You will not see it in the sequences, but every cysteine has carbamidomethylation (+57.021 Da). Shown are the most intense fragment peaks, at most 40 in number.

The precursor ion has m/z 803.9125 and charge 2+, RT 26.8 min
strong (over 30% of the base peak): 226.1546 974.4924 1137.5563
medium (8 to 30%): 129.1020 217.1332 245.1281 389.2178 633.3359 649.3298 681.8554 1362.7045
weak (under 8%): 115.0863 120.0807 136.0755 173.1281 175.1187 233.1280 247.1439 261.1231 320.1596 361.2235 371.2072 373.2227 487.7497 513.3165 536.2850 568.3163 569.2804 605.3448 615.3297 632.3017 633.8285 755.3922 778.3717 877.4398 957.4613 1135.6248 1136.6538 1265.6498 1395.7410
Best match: PFPKYPVEPFTER
Confidence: 99%
Chemical formula: C78H111N17O20
Mass error: -5.4 ppm
Termini: one end was not made by the enzyme
Residues whose order the peaks leave open: P9-E12
Fragment ions: 175.1187 y1, 649.3298 y5, 778.3717 y6, 877.4398 y7, 974.4924 y8, 487.7497 y8^2, 1137.5563 y9, 569.2804 y9^2, 1265.6498 y10, 1362.7045 y11, 681.8554 y11^2, 755.3922 y12^2, 245.1281 b2, 633.3359 b5, 632.3017 y5-NH3, 957.4613 y8-NH3, 615.3297 b5-H2O, 217.1332 a2, 605.3448 a5, 226.1546 int(PK), 233.1280 int(YP-CO), 261.1231 int(YP), 373.2227 int(FPK), 389.2178 int(PKY), 536.2850 int(FPKY), 120.0807 F immonium, 136.0755 Y immonium

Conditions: The digestion used trypsin. What were the spectra measured on? Orbitrap Exploris 480.